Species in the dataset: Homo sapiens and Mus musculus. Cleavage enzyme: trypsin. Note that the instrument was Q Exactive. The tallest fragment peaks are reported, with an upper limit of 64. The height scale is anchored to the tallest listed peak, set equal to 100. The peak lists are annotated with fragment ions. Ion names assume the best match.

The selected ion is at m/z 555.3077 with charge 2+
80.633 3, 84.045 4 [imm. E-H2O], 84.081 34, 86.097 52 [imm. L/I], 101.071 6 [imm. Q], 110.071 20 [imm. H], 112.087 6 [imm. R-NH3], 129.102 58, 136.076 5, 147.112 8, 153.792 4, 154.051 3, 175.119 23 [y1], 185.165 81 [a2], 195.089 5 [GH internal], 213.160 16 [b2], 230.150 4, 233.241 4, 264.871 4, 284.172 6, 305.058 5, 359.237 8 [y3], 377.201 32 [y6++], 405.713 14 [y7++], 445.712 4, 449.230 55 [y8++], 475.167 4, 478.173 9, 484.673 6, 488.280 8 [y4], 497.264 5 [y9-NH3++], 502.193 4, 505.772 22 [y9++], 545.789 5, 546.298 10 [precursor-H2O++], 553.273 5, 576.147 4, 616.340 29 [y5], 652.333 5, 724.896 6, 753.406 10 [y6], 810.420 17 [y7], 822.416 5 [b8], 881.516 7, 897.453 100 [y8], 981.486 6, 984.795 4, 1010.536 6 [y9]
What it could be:
1. VISGHQEALR: 99%
Elemental formula: C47H80N16O15 | Calculated monoisotopic mass: 1108.5989 Da | Bonds covered: 9 of 9 | From protein: Malonyl-CoA-acyl carrier protein transacylase, mitochondrial (MCAT, Q8IVS2)